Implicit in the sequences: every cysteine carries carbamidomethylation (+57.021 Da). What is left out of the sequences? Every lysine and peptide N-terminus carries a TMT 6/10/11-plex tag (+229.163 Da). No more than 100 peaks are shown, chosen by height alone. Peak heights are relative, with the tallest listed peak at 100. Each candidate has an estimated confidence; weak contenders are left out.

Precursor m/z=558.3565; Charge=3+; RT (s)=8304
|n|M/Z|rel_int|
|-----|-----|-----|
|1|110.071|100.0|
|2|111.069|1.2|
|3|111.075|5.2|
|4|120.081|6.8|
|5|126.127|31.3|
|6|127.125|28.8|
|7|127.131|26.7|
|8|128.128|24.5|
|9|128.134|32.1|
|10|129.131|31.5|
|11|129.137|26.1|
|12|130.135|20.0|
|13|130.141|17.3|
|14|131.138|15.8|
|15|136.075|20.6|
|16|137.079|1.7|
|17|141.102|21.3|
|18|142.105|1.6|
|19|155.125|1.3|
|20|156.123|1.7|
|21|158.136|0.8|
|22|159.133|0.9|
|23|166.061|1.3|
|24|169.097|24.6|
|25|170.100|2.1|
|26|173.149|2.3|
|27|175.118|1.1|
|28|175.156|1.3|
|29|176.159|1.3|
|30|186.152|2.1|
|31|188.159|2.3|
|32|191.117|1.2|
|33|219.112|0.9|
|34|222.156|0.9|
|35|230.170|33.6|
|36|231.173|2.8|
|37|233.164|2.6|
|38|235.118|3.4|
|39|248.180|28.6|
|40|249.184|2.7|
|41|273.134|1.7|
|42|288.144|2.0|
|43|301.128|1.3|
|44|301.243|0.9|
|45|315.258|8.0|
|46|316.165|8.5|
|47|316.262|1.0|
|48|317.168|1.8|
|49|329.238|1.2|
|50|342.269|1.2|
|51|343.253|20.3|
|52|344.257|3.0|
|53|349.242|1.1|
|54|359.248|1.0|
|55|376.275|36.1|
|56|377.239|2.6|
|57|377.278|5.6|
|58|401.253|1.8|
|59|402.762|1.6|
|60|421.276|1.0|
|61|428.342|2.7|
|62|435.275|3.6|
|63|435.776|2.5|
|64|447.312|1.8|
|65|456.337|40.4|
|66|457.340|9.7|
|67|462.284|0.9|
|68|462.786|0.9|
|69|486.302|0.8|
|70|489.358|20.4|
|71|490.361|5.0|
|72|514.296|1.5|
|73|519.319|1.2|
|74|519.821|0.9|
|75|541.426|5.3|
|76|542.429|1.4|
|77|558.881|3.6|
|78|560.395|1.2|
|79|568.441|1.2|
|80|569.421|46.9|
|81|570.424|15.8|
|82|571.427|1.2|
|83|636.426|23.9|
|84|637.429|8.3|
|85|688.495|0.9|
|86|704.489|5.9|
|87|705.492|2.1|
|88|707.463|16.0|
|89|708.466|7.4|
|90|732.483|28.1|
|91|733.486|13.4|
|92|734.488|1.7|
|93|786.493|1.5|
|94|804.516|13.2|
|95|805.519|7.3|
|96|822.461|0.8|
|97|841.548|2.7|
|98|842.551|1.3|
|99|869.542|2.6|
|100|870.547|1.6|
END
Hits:
* ILIYHPAFIK (almost certain)
PTMs: only the fixed ones
Formula: C78[13C]8H135N15[15N]2O16
Bond coverage: 9 of 9
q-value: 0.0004
Organism: Mus musculus
Observed mass: 1672.048 Da
Peak annotations: 376.275 y1, 489.358 y2, 636.426 y3, 707.463 y4, 804.516 y5, 402.762 y5 2+, 343.253 b1, 456.337 b2, 569.421 b3, 732.483 b4, 869.542 b5, 435.275 b5 2+, 519.319 b7 2+, 359.248 y1-NH3, 315.258 a1, 428.342 a2, 541.426 a3, 704.489 a4, 841.548 a5, 141.102 int PA-CO, 169.097 int PA, 191.117 int AF-CO, 219.112 int AF, 235.118 int HP, 273.134 int YH-CO, 301.128 int YH, 316.165 int PAF, 110.071 imm H, 120.081 imm F, 136.075 imm Y, 230.170 cleaved tag, 126.127 reporter ion, 127.125 reporter ion, 127.131 reporter ion, 128.128 reporter ion, 128.134 reporter ion, 129.131 reporter ion, 129.137 reporter ion, 130.135 reporter ion, 130.141 reporter ion, 131.138 reporter ion, 111.075 imm H 13C, 137.079 imm Y 13C, 142.105 int PA-CO 13C, 170.100 int PA 13C, 231.173 cleaved tag 13C, 316.262 a1 13C, 317.168 int PAF 13C, 344.257 b1 13C, 377.278 y1 13C, 435.776 b5 2+ 13C, 457.340 b2 13C, 490.361 y2 13C, 519.821 b7 2+ 13C, 542.429 a3 13C, 570.424 b3 13C, 571.427 b3 13C2, 637.429 y3 13C, 705.492 a4 13C, 708.466 y4 13C, 733.486 b4 13C, 734.488 b4 13C2, 805.519 y5 13C, 842.551 a5 13C, 870.547 b5 13C

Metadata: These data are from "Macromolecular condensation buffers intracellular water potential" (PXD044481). The sample was prepared from Mus musculus. The proteins were cleaved with trypsin. The mass spectrometer used was Q Exactive, with HCD as the fragmentation method.